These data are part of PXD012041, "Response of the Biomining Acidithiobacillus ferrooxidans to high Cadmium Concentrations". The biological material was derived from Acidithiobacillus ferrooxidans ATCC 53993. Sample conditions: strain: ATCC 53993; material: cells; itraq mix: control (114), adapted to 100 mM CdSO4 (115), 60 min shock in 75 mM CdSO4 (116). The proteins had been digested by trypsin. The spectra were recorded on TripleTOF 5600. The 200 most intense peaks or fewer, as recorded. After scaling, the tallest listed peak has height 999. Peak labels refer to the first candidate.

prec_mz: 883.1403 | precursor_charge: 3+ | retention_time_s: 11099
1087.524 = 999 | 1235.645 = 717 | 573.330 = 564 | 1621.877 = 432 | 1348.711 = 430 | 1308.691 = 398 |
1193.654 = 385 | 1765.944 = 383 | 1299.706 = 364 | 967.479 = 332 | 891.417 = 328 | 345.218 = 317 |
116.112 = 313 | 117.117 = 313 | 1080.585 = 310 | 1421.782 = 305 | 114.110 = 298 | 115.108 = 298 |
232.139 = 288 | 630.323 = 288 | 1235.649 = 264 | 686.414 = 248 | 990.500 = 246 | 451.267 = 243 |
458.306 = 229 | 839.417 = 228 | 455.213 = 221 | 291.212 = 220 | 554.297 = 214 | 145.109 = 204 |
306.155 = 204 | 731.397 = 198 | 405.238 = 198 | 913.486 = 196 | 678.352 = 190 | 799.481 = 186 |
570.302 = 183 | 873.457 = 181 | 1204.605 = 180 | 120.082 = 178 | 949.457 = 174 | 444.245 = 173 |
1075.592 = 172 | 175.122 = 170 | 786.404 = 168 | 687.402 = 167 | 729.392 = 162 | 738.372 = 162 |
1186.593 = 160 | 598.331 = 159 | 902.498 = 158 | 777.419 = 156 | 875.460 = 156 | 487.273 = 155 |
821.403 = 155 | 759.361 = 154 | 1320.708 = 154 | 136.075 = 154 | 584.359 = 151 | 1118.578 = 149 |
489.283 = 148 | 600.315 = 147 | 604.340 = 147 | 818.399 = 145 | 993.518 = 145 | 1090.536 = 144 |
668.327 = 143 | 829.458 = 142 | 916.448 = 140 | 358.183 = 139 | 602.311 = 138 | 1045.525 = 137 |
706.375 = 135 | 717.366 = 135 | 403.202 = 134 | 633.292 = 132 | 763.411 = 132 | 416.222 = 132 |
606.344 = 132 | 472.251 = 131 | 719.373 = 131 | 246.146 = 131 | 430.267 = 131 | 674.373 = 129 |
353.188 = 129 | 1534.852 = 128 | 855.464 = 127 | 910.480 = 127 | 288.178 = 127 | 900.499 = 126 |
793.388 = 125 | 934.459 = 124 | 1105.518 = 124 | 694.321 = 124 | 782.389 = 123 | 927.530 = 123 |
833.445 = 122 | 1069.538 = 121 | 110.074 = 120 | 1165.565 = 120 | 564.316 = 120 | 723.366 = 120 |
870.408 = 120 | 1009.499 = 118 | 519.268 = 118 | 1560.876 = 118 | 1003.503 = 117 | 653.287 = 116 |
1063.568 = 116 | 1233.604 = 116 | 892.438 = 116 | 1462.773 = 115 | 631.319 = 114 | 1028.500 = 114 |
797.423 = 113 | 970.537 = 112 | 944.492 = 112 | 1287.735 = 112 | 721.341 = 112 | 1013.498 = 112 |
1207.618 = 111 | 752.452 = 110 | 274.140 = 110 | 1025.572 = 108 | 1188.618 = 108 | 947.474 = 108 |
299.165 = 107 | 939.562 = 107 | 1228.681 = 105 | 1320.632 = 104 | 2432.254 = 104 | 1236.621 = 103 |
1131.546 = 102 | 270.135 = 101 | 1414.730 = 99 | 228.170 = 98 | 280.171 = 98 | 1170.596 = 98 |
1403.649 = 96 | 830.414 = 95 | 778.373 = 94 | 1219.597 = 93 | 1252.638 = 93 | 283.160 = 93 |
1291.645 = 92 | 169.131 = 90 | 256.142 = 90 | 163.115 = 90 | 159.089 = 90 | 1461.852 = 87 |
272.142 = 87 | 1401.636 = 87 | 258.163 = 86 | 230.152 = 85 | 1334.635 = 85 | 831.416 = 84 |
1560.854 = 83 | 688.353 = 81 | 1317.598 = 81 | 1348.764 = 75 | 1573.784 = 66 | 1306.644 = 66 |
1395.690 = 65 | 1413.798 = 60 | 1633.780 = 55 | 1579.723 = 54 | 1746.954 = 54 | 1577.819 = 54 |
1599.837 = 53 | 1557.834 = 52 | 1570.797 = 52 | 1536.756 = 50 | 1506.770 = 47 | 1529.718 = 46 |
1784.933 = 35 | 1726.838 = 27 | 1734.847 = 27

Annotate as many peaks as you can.
ion	m/z
tag reporter	114.110
tag reporter	115.108
tag reporter	116.112
tag reporter	117.117
imm. F	120.082
cleaved tag	145.109
y1	175.122
y2	306.155
int(PVEE)	455.213
b5	630.323
b11++	731.397
b13++	829.458
y15++	873.457
y7	891.417
b6	902.498
y8	990.500
y9-H2O	1069.538
y9	1087.524
y10	1186.593
b9	1235.649
y11	1299.706
b10	1348.711
b12	1560.876

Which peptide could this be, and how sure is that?
(+144.10)-EGLADK(+144.10)FGEILVPVEEVVEMR [very strong, 99%]